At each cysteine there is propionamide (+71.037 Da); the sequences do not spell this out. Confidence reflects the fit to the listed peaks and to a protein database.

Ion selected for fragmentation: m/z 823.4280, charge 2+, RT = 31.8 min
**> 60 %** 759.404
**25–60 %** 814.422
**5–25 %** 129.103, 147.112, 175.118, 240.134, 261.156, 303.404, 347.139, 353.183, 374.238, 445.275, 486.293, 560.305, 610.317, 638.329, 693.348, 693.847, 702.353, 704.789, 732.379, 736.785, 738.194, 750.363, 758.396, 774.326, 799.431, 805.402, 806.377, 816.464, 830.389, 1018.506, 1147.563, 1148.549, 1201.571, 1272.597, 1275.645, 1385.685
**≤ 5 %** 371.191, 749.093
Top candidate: ELQKESDQKDALNK (99%)
Chemical formula: C68H116N20O27 | Mass error: +5.8 ppm | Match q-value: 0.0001 | Precursor neutral mass: 1644.841 Da
Interpreted peaks: [(814.422, "prec-H2O++"), (1147.563, "y10"), (129.103, "y1-H2O"), (261.156, "y2"), (1018.506, "y9"), (816.464, "y7"), (1275.645, "y11"), (693.847, "y12-NH3++"), (1201.571, "b10"), (445.275, "y4"), (830.389, "b7"), (1385.685, "b12"), (702.353, "y12++"), (750.363, "b13++"), (693.348, "b12++"), (1272.597, "b11"), (147.112, "y1"), (560.305, "y5"), (610.317, "b5-H2O"), (353.183, "b3-H2O"), (638.329, "y11++"), (799.431, "y7-NH3"), (374.238, "y3"), (371.191, "b3")]

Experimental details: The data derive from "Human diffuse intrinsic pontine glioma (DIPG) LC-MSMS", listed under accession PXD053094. The sample under study is from Homo sapiens. Experimental condition: material: anti-Flag immunoprecipitate from whole-cell lysate; extract: Flag affinity pull-down, SDS-PAGE gel bands. Digestion of the proteins employed trypsin. MS2 spectra: HCD, acquired on Q Exactive HF.